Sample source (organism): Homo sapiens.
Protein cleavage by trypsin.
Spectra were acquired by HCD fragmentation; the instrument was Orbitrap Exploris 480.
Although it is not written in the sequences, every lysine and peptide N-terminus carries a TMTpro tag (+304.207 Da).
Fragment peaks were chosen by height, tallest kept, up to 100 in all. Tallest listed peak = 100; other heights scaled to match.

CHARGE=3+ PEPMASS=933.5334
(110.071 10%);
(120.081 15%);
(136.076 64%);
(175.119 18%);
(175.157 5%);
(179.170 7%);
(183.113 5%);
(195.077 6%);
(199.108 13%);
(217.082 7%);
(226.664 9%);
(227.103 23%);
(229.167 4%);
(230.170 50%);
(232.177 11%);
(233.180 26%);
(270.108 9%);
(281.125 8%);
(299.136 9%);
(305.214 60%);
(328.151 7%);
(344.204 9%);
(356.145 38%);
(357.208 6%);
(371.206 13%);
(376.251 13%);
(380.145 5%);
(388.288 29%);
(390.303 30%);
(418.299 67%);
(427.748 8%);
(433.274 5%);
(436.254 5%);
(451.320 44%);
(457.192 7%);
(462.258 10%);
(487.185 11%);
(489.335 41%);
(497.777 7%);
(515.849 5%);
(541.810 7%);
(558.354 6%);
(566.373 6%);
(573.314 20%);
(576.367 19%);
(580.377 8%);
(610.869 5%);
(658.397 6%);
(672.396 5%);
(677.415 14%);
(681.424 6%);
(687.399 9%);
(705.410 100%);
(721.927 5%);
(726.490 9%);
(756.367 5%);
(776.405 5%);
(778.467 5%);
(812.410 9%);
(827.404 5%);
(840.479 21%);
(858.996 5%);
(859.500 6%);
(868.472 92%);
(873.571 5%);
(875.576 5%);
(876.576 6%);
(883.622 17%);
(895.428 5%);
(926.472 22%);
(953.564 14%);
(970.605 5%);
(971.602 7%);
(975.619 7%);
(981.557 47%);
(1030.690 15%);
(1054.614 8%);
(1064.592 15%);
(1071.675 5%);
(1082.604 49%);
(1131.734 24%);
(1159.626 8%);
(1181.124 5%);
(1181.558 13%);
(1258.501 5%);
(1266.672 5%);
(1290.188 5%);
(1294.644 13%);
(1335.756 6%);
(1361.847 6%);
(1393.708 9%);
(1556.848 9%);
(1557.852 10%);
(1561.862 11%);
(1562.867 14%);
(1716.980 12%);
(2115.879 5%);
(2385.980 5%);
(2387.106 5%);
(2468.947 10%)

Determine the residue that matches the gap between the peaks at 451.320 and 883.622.
Gap 432.302: lysine (K) with a TMTpro tag, residue mass 432.302.

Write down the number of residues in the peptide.
Its length is 16 residues.

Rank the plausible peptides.
LASEYLTPEEMVTFKK [99%]

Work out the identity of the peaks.
y1 at 451.320, y2 at 883.622, y3 at 1030.690, y3²⁺ at 515.849, y4 at 1131.734, y4²⁺ at 566.373, y6 at 1361.847, y6²⁺ at 681.424, y9 at 1716.980, y9²⁺ at 858.996, b1 at 418.299, b2 at 489.335, b3 at 576.367, b4 at 705.410, b5 at 868.472, b6 at 981.557, b7 at 1082.604, b3-H2O at 558.354, b4-H2O at 687.399, b7-H2O at 1064.592, a1 at 390.303, a4 at 677.415, a5 at 840.479, a6 at 953.564, a7 at 1054.614, internal TP at 199.108, internal SE at 217.082, internal PE at 227.103, internal TPE at 328.151, internal PEE at 356.145, internal SEY at 380.145, internal TPEE at 457.192, internal PEEM at 487.185, internal FK at 580.377, Imm-F at 120.081, Imm-Y at 136.076, cleaved tag at 305.214, y9²⁺+i at 859.500

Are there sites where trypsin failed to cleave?
The chain stayed uncut after K15, which makes 1.

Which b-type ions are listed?
b1, b2, b3, b4, b5, b6 and b7.

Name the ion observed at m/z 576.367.
Peak at m/z 576.367, assigned b3: the first 3 residues (LAS), charge 1+.

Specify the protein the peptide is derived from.
U4/U6.U5 tri-snRNP-associated protein 1 (SART1, O43290), residues 386 to 401.